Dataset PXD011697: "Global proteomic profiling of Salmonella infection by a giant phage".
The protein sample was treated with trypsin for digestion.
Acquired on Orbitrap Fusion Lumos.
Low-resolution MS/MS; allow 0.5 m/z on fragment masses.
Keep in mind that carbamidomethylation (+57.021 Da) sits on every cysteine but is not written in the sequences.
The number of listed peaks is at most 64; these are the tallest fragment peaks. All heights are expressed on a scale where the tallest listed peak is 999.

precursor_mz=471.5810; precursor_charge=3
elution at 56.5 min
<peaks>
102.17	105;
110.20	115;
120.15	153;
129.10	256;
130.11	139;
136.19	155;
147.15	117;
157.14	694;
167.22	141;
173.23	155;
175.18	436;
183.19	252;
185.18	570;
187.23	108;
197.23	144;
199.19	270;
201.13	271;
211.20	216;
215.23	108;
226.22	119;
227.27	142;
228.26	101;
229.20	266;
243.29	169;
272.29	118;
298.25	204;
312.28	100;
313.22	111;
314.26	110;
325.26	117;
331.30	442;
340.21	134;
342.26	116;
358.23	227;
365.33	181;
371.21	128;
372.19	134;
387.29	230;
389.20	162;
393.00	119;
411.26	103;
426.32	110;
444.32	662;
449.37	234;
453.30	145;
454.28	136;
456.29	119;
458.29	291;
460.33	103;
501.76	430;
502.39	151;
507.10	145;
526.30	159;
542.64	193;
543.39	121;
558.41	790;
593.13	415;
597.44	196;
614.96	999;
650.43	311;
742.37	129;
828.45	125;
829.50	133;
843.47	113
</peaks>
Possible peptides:
  [Acetyl]-AALIDCLAPDRR, 0.85
PTMs: acetylation on the N-terminus
Formula: C59H101N19O19S
Calculated mass: 1411.7242 Da
Precursor mass error: -2.1 ppm
Measured neutral mass: 1411.721 Da
Fragment ions: 175.18 y1+, 331.30 y2+, 543.39 y4+, 444.32 y7++, 501.76 y8++, 558.41 y9++, 614.96 y10++, 650.43 y11++, 185.18 b2+, 298.25 b3+, 411.26 b4+, 526.30 b5+, 167.22 b2-H2O+, 157.14 a2+ or y1-H2O+